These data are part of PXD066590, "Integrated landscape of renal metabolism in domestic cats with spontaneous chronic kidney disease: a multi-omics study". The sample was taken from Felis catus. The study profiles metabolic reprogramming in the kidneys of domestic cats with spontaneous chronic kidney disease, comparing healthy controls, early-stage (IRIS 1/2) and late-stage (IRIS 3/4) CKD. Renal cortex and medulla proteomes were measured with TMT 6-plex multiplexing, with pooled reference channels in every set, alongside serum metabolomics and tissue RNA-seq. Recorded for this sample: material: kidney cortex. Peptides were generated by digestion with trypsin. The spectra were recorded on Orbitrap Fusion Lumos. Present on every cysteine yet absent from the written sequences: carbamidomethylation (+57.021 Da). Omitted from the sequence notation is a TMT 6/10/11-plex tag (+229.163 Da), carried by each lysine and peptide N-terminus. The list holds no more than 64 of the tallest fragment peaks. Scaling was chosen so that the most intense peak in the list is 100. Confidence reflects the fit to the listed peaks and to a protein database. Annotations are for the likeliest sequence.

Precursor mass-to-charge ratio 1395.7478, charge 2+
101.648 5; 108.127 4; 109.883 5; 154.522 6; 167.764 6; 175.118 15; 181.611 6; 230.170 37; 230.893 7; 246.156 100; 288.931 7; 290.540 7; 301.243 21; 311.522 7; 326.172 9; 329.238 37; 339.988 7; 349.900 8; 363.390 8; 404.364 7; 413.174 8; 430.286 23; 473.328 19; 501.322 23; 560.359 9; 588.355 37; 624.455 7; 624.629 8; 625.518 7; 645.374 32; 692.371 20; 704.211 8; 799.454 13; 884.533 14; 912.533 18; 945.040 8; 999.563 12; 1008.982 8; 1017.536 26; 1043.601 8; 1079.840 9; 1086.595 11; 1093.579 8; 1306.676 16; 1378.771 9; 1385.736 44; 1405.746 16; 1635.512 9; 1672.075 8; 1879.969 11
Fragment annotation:
y1: 175.118
y2: 246.156
y6: 692.371
y9: 1017.536
y13: 1385.736
b1: 329.238
b2: 430.286
b3: 501.322
b4: 588.355
b5: 645.374
b7: 799.454
b8: 912.533
b9: 999.563
b10: 1086.595
b12: 1306.676
b13: 1405.746
a1: 301.243
a3: 473.328
a4: 560.359
a8: 884.533
int. PVE: 326.172
tag ion: 230.170
What it could be:
* VTASGPGLSSYGVPASLPVEFAIDAR | high
Modifications: only the fixed ones | Calculated mass: 2789.4802 Da | Backbone bonds with an ion: 15 of 25 | Species: Felis catus | Observed mass: 2789.481 Da | Residues whose order the peaks leave open: P6-G7, Y11-G12, P14-L17, P18-E20, F21-D24